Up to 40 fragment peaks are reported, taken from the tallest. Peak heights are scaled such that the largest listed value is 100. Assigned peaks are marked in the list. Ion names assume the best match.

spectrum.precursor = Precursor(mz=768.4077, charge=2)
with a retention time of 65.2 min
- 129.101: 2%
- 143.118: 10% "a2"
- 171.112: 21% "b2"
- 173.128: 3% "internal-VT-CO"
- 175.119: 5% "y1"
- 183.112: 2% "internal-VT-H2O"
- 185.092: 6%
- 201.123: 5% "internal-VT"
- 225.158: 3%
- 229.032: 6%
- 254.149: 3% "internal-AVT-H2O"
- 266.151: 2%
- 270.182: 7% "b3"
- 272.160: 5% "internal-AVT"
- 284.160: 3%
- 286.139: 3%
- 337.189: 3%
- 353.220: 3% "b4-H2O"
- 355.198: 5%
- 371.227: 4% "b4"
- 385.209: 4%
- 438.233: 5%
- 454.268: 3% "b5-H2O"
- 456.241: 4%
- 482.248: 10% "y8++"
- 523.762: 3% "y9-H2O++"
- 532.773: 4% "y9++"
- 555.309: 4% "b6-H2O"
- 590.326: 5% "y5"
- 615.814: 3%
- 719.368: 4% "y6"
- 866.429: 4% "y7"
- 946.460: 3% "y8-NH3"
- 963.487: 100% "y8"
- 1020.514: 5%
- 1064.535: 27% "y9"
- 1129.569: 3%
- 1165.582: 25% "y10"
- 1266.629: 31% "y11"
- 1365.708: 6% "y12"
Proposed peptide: VAVTTTPFENTSIR
ID confidence: 0.99
Modifications: none
Elemental formula: C67H110N18O23
Precursor mass error: +1.1 ppm
Intensity explained: 84%
Backbone bonds with an ion: 9 of 13
Protein: Microtubule-associated serine/threonine-protein kinase 1 (MAST1, Q9Y2H9)
Location: 1047-1060
Order taken from the database: V1-A2, N10-I13

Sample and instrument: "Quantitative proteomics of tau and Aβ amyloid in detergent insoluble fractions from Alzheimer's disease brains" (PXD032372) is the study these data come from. The analysed material came from Homo sapiens. Sample details: material: frontal cortex; clinical group: Alzheimer's disease. enzyme=trypsin. Which instrument and fragmentation? Orbitrap Eclipse and HCD.